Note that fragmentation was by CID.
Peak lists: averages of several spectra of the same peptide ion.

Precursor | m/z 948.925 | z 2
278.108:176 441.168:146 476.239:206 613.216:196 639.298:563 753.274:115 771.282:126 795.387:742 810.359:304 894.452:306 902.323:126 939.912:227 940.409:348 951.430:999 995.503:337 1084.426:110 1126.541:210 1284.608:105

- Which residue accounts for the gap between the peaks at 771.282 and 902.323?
  That is a gap of 131.041, so it matches methionine (M) (residue mass 131.040).

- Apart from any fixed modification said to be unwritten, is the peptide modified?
  No, nothing to report.

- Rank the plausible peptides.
  - YNYGDGTMTVGVYATER [0.99]

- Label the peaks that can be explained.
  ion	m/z
b2	278.108
b3	441.168
y4	476.239
b5	613.216
y5	639.298
b7-18	753.274
b7	771.282
y7	795.387
y15(2+)	810.359
y8	894.452
b8	902.323
parent-18(2+)	939.912
parent-17(2+)	940.409
y9	995.503
b10-18	1084.426
y10	1126.541
y12	1284.608

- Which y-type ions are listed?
  y4, y5, y7, y8, y9, y10, y12 and y15.